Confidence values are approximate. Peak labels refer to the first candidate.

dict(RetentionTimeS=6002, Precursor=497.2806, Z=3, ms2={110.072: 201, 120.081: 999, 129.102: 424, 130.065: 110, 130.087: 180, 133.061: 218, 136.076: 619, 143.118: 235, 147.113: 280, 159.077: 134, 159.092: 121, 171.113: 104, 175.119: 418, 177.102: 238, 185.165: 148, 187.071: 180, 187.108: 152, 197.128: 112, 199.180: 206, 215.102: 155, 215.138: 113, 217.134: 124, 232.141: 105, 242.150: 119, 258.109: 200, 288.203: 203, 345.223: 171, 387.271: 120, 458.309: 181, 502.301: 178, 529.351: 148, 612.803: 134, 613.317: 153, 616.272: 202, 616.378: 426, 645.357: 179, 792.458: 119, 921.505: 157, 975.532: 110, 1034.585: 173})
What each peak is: 147.113 y(1), 792.458 y(7), 921.505 y(8), 1034.585 y(9), 215.102 b(2), 129.102 y(1)-H2O, 130.087 y(1)-NH3, 187.108 a(2), 242.150 internal AAV, 258.109 internal DAA, 120.081 imm F
Best candidate: VDAAVLEKLEAGFK
Probability: 90%
Other candidates: n/a
Intensity explained: 35%; Bonds covered: 5 of 13; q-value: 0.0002; Organism: Tenebrio molitor; Precursor neutral mass: 1488.820 Da

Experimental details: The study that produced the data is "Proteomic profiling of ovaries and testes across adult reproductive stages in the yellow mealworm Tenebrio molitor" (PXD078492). The sample was sourced from Tenebrio molitor. Sample details: material: ovary; time: 1 days post-eclosion. Digestion was done with trypsin. Mass spectrometer Q Exactive HF, fragmentation HCD.